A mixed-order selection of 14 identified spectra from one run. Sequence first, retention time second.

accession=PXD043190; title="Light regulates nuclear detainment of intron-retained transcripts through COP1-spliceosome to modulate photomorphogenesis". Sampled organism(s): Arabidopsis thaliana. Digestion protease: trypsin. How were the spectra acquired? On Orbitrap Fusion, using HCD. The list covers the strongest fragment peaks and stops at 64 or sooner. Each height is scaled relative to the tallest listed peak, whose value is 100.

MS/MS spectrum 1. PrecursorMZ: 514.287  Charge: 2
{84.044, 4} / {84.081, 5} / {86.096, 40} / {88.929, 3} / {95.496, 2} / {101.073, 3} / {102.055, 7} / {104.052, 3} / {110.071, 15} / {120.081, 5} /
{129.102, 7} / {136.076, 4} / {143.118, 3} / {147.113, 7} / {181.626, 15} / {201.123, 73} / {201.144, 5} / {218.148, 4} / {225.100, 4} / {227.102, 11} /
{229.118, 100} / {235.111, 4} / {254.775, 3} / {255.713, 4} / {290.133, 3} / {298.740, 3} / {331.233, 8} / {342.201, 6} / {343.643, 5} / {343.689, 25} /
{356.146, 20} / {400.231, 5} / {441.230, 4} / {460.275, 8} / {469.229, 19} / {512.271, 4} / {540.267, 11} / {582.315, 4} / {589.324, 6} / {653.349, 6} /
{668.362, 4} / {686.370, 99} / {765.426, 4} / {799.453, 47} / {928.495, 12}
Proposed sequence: VELPEELAK (99%)
Peak identities:
ion	m/z
y1	147.113
y2	218.148
y3	331.233
y4	460.275
y5	589.324
y6	686.370
y6++	343.689
y7	799.453
y7++	400.231
y8	928.495
b2	229.118
b3	342.201
y1-H2O	129.102
y6-H2O	668.362
a2	201.123
PE internal	227.102
PEE internal	356.146
ELPE internal	469.229
PEELA internal	540.267
immonium E-H2O	84.044
immonium K-NH3	84.081
immonium L/I	86.096
immonium E	102.055
Elution time: 58.0 minutes

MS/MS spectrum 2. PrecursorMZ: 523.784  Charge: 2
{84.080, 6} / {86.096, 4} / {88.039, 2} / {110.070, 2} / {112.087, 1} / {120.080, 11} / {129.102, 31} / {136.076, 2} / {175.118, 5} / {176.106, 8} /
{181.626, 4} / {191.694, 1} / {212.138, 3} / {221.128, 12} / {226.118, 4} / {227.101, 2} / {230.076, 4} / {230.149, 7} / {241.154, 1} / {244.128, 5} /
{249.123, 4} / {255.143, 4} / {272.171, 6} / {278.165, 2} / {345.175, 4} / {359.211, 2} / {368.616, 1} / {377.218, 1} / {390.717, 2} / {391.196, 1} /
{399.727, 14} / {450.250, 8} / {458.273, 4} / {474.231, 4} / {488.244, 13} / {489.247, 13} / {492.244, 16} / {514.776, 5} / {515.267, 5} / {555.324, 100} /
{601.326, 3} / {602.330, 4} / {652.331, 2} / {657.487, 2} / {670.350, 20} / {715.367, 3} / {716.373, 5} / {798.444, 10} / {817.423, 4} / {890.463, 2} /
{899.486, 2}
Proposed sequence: FTKDPSVPR (99%)
Peak identities:
ion	m/z
y1	175.118
y2	272.171
y4	458.273
y5	555.324
y5++	278.165
y6	670.350
y7	798.444
y7++	399.727
y8	899.486
y8++	450.250
b2	249.123
b3	377.218
b4	492.244
y2-NH3	255.143
y7-H2O++	390.717
b4-H2O	474.231
a2	221.128
parent-H2O++	514.776
parent-NH3++	515.267
TK-H2O internal	212.138
TK internal	230.149
KD internal	244.128
TKD internal	345.175
immonium K-NH3	84.080
immonium D	88.039
immonium R-NH3	112.087
immonium F	120.080
Elution time: 22.1 minutes

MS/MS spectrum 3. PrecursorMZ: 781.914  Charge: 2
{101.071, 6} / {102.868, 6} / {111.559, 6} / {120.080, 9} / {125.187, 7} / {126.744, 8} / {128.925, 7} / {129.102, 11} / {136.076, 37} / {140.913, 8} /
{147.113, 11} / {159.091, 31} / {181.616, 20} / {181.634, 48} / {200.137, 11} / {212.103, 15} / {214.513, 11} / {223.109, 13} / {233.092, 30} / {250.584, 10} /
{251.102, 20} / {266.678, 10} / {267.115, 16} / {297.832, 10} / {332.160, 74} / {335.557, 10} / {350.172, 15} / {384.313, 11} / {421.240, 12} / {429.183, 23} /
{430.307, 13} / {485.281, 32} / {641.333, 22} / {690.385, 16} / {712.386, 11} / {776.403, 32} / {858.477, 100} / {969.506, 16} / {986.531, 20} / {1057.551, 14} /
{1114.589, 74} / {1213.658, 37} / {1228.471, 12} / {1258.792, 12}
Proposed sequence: YSVVGAQPAMEIVAK (99%)
Peak identities:
ion	m/z
y1	147.113
y6	690.385
y8	858.477
y9	986.531
y11	1114.589
y12	1213.658
b2	251.102
b3	350.172
y1-H2O	129.102
y2-H2O	200.137
y9-NH3	969.506
b2-H2O	233.092
b3-H2O	332.160
a2	223.109
PAMEIV internal	641.333
immonium Q	101.071
immonium Y	136.076
Elution time: 80.7 minutes

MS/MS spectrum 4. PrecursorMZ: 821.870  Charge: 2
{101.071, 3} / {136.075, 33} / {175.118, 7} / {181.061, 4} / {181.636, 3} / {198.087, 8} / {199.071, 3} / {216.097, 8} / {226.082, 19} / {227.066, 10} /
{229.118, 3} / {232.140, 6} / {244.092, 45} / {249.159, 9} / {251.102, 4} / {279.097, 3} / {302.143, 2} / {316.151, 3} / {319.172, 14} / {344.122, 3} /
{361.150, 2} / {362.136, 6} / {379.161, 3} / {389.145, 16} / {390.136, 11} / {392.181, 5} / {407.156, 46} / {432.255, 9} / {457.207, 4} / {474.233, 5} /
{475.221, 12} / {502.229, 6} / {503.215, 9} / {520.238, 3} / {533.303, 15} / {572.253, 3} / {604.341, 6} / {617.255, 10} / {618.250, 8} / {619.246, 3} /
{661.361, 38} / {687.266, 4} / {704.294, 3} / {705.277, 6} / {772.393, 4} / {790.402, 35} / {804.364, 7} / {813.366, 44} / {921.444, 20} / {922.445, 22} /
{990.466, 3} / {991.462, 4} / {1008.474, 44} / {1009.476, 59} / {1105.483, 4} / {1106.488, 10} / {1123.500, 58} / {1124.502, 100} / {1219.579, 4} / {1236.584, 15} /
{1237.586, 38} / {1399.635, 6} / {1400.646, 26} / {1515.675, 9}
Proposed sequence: QDYIDSMEGATLSGR (99%)
Peak identities:
ion	m/z
y1	175.118
y2	232.140
y3	319.172
y4	432.255
y5	533.303
y6	604.341
y7	661.361
y8	790.402
y9	921.444
y10	1008.474
y11	1123.500
y12	1236.584
b2	244.092
b3	407.156
b4	520.238
y3-NH3	302.143
y8-H2O	772.393
y10-H2O	990.466
y11-H2O	1105.483
b2-H2O	226.082
b2-NH3	227.066
b3-H2O	389.145
b4-H2O	502.229
b4-NH3	503.215
b5-H2O	617.255
b6-NH3	705.277
a1	101.071
a2	216.097
a3	379.161
ID internal	229.118
DY-CO internal	251.102
DY internal	279.097
IDS internal	316.151
DYI internal	392.181
immonium Y	136.075
y9 isotope	922.445
Elution time: 77.5 minutes

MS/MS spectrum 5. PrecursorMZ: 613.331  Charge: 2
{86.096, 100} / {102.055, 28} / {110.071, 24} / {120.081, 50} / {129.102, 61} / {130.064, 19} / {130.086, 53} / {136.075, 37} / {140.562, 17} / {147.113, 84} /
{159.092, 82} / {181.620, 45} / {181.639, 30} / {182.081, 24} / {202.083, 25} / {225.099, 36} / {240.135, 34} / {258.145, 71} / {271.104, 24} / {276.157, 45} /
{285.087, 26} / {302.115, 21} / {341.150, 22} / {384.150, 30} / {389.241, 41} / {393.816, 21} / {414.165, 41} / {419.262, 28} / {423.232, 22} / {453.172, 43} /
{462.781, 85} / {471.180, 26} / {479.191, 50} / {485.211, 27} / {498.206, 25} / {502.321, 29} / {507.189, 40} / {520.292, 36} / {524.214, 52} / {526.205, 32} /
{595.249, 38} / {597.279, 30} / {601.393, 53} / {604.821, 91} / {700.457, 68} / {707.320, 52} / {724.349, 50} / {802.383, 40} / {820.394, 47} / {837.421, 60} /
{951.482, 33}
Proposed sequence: WDSHVVIIEK (99%)
Peak identities:
ion	m/z
y1	147.113
y2	276.157
y3	389.241
y4	502.321
y5	601.393
y6	700.457
y7++	419.262
y8++	462.781
y9++	520.292
b2	302.115
b4	526.205
b6	724.349
b7	837.421
y1-H2O	129.102
y1-NH3	130.086
y2-H2O	258.145
a4	498.206
parent-NH3++	604.821
SH internal	225.099
SHVV internal	423.232
immonium L/I	86.096
immonium E	102.055
immonium H	110.071
immonium W	159.092
Elution time: 56.8 minutes

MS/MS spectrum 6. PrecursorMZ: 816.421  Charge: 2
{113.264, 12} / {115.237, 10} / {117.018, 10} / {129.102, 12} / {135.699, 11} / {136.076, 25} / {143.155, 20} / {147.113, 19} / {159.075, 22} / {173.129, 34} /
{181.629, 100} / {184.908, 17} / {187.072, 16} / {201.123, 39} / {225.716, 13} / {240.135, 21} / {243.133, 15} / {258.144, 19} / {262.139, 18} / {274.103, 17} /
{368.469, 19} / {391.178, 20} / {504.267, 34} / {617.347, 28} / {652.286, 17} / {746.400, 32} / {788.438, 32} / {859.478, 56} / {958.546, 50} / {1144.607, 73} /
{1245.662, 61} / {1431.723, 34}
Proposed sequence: ISGETGEVLELLEDK (99%)
Peak identities:
ion	m/z
y1	147.113
y2	262.139
y3	391.178
y4	504.267
y5	617.347
y6	746.400
y7	859.478
y8	958.546
y10	1144.607
y11	1245.662
y13	1431.723
b2	201.123
b3	258.144
y1-H2O	129.102
b3-H2O	240.135
a2	173.129
TG internal	159.075
GE internal	187.072
LE internal	243.133
SGE internal	274.103
Elution time: 102.3 minutes

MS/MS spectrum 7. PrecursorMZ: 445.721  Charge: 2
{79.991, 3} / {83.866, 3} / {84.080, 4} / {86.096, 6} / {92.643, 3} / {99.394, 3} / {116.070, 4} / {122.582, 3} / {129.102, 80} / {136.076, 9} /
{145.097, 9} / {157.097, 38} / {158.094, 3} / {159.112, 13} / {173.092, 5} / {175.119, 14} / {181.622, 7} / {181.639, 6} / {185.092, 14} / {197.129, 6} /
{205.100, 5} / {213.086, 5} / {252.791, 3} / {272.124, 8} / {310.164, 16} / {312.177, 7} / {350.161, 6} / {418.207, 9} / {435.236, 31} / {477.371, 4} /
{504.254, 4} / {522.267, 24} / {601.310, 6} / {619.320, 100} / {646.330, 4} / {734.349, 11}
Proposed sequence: GVDPSPYR (99%)
Peak identities:
ion	m/z
y1	175.119
y3	435.236
y4	522.267
y5	619.320
y5++	310.164
y6	734.349
b2	157.097
b3	272.124
y1-NH3	158.094
y3-NH3	418.207
y4-H2O	504.254
y5-H2O	601.310
a2	129.102
PS internal	185.092
DP internal	213.086
immonium Y	136.076
Elution time: 24.9 minutes

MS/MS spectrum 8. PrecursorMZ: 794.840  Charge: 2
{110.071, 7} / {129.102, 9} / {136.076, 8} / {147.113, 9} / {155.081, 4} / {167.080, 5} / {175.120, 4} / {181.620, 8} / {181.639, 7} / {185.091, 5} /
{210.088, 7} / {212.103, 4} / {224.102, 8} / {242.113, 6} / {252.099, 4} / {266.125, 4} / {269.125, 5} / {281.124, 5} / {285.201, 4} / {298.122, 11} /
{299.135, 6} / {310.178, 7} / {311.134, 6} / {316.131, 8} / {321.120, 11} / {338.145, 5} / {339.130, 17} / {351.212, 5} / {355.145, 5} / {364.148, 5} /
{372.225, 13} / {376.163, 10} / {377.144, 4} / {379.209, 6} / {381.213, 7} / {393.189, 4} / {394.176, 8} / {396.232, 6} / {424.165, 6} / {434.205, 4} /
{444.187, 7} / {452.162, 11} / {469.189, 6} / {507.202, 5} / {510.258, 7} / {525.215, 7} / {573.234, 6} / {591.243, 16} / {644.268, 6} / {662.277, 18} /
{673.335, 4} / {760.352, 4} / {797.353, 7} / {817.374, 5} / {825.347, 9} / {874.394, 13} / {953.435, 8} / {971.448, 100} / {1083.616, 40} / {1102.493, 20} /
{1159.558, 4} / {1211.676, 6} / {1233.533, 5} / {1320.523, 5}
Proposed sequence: NGPSMMPGGSYEAYK (98%)
Peak identities:
ion	m/z
y1	147.113
y2	310.178
y3	381.213
y4	510.258
y6	760.352
y7	817.374
y8	874.394
y9	971.448
y10	1102.493
y11	1233.533
b3	269.125
y1-H2O	129.102
y9-H2O	953.435
b3-NH3	252.099
b4-H2O	338.145
b4-NH3	339.130
b5-H2O	469.189
PGG internal	212.103
GPS-H2O internal	224.102
GPS internal	242.113
PSM-H2O internal	298.122
PGGS internal	299.135
PSM internal	316.131
YEA internal	364.148
PGGSYE internal	591.243
immonium Y	136.076
Elution time: 57.5 minutes

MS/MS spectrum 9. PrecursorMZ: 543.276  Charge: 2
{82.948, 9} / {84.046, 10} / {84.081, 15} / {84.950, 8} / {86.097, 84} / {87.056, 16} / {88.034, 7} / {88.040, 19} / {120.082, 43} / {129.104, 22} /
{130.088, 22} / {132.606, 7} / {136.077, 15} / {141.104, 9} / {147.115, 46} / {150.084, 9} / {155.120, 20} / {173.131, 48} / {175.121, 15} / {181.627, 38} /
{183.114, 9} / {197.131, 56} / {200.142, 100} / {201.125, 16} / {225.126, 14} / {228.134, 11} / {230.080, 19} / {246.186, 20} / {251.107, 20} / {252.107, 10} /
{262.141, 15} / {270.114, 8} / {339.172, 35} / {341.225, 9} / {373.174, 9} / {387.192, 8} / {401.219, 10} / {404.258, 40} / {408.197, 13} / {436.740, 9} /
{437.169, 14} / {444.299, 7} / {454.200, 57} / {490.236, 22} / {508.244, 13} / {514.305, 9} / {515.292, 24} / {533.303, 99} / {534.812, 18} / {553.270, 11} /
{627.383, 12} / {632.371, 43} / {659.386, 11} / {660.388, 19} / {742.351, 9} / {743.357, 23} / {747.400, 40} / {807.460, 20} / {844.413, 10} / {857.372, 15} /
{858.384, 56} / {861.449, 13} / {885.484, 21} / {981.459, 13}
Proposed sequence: [Gln->pyro-Glu]-QLNDVESAVK (99%)
Peak identities:
ion	m/z
y1	147.115
y2	246.186
y4	404.258
y5	533.303
y6	632.371
y7	747.400
y8	861.449
b2	225.126
b3	339.172
b4	454.200
b5	553.270
y1-H2O	129.104
y1-NH3	130.088
y5-H2O	515.292
y8-NH3	844.413
b4-NH3	437.169
a1	84.046
a2	197.131
ND internal	230.080
VESA internal	387.192
immonium K-NH3	84.081
immonium L/I	86.097
immonium N	87.056
immonium D	88.040
Elution time: 69.8 minutes

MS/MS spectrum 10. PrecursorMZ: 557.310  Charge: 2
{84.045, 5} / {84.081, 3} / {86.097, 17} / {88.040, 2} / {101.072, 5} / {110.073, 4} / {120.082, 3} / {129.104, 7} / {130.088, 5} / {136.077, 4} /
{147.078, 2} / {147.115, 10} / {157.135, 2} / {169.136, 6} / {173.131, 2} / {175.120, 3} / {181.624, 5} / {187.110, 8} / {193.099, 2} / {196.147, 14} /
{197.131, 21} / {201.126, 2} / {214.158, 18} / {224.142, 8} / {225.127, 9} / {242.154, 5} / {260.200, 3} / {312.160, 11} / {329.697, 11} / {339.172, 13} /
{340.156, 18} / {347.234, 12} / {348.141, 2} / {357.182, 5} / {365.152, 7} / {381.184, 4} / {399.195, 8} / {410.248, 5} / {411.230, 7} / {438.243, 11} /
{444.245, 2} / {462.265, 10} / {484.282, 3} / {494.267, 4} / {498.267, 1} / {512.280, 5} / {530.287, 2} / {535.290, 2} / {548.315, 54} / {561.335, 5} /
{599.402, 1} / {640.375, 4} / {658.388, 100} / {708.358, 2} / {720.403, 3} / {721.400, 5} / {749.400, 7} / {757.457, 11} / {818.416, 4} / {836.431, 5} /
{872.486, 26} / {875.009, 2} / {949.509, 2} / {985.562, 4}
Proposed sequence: QLDVPVDSLK (99%)
Peak identities:
ion	m/z
y1	147.115
y2	260.200
y3	347.234
y4	462.265
y5	561.335
y6	658.388
y6++	329.697
y7	757.457
y8	872.486
y9	985.562
b2	242.154
b3	357.182
y1-H2O	129.104
y1-NH3	130.088
y6-H2O	640.375
y9-H2O++	484.282
b2-H2O	224.142
b2-NH3	225.127
b3-H2O	339.172
b3-NH3	340.156
b4-H2O	438.243
b5-H2O	535.290
b7-H2O	749.400
b8-H2O	836.431
b9-H2O	949.509
a1	101.072
a2	214.158
parent-H2O++	548.315
VP-CO internal	169.136
SL-CO internal	173.131
VP internal	197.131
SL internal	201.126
DVP internal	312.160
PVDS internal	399.195
DVPV internal	411.230
PVDSL internal	512.280
immonium Q-NH3	84.045
immonium K-NH3	84.081
immonium L/I	86.097
immonium D	88.040
Elution time: 65.3 minutes

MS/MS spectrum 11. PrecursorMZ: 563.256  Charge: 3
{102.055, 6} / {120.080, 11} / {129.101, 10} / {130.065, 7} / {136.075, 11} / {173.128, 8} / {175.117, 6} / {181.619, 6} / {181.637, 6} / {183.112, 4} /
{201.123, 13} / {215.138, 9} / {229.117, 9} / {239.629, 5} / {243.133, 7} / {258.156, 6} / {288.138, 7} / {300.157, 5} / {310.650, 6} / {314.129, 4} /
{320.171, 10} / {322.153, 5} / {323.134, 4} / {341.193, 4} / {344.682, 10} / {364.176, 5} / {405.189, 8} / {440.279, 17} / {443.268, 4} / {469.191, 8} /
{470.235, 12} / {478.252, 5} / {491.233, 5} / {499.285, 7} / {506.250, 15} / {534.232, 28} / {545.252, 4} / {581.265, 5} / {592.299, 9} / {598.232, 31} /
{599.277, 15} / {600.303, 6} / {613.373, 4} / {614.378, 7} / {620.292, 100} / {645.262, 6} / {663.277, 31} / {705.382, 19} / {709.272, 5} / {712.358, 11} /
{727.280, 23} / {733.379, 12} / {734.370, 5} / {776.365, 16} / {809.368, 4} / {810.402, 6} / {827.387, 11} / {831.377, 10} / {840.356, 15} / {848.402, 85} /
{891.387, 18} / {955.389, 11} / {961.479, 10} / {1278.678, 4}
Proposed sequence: RYWNIDLEEM[Oxidation]M[Oxidation]R (99%)
Peak identities:
ion	m/z
y1	175.117
y2	322.153
y3	469.191
y4	598.232
y5	727.280
y6	840.356
y7	955.389
b2	320.171
b3	506.250
b4	620.292
b4++	310.650
b5	733.379
b6	848.402
b7	961.479
y2-CH4SO	258.156
y3-CH4SO	405.189
y4-CH4SO	534.232
y5-CH4SO	663.277
y5-H2O	709.272
y7-CH4SO	891.387
b6-NH3	831.377
a3	478.252
a4	592.299
a5	705.382
ID-CO internal	201.123
LE-CO internal	215.138
ID internal	229.117
LE internal	243.133
immonium E	102.055
immonium Y	136.075
Elution time: 65.2 minutes

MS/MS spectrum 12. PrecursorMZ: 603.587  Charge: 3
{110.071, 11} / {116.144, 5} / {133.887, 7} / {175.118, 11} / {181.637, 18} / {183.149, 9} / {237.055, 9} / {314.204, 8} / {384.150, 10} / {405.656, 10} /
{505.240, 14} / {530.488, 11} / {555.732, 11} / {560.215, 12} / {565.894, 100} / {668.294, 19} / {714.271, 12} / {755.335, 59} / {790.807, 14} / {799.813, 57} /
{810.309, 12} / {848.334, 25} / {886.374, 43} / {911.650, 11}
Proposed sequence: LPGNDSDSHMSYSQDR (99%)
Peak identities:
ion	m/z
y1	175.118
y4	505.240
y5	668.294
y6	755.335
y7	886.374
y9++	555.732
y12++	714.271
y14++	799.813
y15++	848.334
y15+++	565.894
y14-H2O++	790.807
a2	183.149
PGND internal	384.150
immonium H	110.071
Elution time: 30.4 minutes

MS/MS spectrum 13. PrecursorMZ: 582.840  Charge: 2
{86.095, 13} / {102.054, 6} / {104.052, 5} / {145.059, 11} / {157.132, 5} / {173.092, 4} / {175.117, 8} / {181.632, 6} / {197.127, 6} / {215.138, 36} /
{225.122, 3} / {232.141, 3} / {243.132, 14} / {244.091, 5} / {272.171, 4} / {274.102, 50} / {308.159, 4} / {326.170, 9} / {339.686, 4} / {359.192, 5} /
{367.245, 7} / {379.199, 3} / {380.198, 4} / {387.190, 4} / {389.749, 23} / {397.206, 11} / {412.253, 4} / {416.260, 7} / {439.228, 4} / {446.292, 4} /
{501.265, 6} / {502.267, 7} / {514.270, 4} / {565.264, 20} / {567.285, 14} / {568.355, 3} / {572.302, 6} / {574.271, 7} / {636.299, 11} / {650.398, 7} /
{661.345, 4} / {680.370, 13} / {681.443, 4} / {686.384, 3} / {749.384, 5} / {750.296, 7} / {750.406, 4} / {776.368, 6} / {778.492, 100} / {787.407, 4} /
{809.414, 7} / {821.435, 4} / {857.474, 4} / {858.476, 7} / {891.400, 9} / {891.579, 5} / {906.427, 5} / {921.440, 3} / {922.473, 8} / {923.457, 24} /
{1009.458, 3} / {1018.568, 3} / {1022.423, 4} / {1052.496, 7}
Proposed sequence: SGEIPIRPPAK (99%)
Peak identities:
ion	m/z
y4	412.253
y5	568.355
y6	681.443
y7	778.492
y7++	389.749
y8	891.579
y8++	446.292
b2	145.059
b3	274.102
b4	387.190
b10	1018.568
b10-NH3++	501.265
a4	359.192
PIR internal	367.245
GEIP internal	397.206
immonium L/I	86.095
immonium E	102.054
Elution time: 37.3 minutes

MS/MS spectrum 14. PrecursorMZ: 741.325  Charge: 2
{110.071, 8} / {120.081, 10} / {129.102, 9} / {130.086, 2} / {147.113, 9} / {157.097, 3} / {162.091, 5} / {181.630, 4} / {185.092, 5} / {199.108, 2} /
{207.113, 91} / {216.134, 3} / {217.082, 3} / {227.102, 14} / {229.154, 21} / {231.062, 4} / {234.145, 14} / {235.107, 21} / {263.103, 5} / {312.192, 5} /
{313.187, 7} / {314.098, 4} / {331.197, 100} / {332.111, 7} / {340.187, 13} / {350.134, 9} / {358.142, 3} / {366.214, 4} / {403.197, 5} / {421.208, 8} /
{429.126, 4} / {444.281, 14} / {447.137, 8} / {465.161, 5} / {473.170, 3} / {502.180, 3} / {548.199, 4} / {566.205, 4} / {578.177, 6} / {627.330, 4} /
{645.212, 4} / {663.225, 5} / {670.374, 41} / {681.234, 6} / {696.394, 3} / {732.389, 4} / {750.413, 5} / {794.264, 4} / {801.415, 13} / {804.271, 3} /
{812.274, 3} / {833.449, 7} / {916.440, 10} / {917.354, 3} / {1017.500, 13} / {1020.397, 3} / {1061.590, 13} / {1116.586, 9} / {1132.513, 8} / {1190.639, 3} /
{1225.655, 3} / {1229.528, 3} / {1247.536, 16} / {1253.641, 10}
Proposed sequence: SFDDTDMPEIPSK (99%)
Peak identities:
ion	m/z
y1	147.113
y2	234.145
y3	331.197
y4	444.281
y6	670.374
y7	801.415
y8	916.440
y10	1132.513
y11	1247.536
b2	235.107
b3	350.134
b4	465.161
b5	566.205
b6	681.234
b7	812.274
y1-H2O	129.102
y1-NH3	130.086
y2-H2O	216.134
y3-H2O	313.187
y11-H2O	1229.528
b5-H2O	548.199
b6-H2O	663.225
b7-H2O	794.264
a2	207.113
PS-CO internal	157.097
PS internal	185.092
PE-CO internal	199.108
DT internal	217.082
PE internal	227.102
DD internal	231.062
FD internal	263.103
DDT-H2O internal	314.098
DDT internal	332.111
PEI internal	340.187
MPE internal	358.142
DDTD internal	447.137
DMPE internal	473.170
immonium F	120.081
Elution time: 70.2 minutes